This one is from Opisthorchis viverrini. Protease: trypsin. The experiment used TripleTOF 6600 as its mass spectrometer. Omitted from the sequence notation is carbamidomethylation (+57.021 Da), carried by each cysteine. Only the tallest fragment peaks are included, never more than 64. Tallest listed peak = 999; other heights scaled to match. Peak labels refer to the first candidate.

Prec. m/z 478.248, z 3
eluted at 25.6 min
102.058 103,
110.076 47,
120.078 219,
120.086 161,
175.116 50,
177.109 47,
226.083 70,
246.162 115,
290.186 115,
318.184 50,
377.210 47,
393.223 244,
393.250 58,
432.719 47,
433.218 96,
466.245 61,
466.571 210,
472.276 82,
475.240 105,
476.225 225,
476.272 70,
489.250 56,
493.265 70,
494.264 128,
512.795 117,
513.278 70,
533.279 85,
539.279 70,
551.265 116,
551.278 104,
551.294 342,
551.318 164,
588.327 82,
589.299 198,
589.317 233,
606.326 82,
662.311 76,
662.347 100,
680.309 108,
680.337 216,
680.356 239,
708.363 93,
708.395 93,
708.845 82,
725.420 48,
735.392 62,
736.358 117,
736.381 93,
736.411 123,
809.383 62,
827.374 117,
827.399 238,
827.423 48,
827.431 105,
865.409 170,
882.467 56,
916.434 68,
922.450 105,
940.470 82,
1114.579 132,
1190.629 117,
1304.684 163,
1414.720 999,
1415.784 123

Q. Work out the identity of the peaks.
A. y1 = 175.116 | y3 = 393.223 | y4 = 494.264 | y5 = 551.294 | y6 = 680.337 | y7 = 827.399 | y9(2+) = 539.279 | y10 = 1190.629 | y11 = 1304.684 | b5 = 606.326 | b6(2+) = 377.210 | y5-H2O = 533.279 | y7-H2O = 809.383 | b2-NH3 = 226.083 | b4-H2O = 475.240 | b4-NH3 = 476.225 | b5-H2O = 588.327 | b5-NH3 = 589.317 | b6-H2O = 735.392 | b6-NH3 = 736.381 | b7-NH3 = 865.409 | b7-H2O(2+) = 432.719 | b7-NH3(2+) = 433.218 | b8-NH3 = 922.450 | immonium F = 120.078

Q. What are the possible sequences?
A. QNIHLFEGTFAR
Confidence: very high, 99%

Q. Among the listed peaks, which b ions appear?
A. b5 and b6.